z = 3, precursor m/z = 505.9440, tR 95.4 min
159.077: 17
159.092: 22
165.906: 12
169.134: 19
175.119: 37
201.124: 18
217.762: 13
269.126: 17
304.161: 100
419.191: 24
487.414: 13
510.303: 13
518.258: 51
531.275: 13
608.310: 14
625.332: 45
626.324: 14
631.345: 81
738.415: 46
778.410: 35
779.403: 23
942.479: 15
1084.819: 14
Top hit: DLKPGNIFLVDER
Confidence: 99%
Modifications: none
Formula: C68H110N18O21
Monoisotopic mass: 1514.8093 Da
Share of listed intensity explained: 71%
Backbone bonds with an ion: 7 of 12
Species: Mus musculus
Order not fixed by the main ion series: D1-N6
Fragment ions: {"175.12": "y1", "304.16": "y2", "419.19": "y3", "518.26": "y4", "631.35": "y5", "778.41": "y6", "625.33": "b6", "738.42": "b7", "608.31": "b6-NH3", "201.12": "a2", "269.13": "int(PGN)"}

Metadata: The sample analysed here came from Mus musculus. Proteins were digested with trypsin. Fragmentation: HCD; instrument: Orbitrap Exploris 480.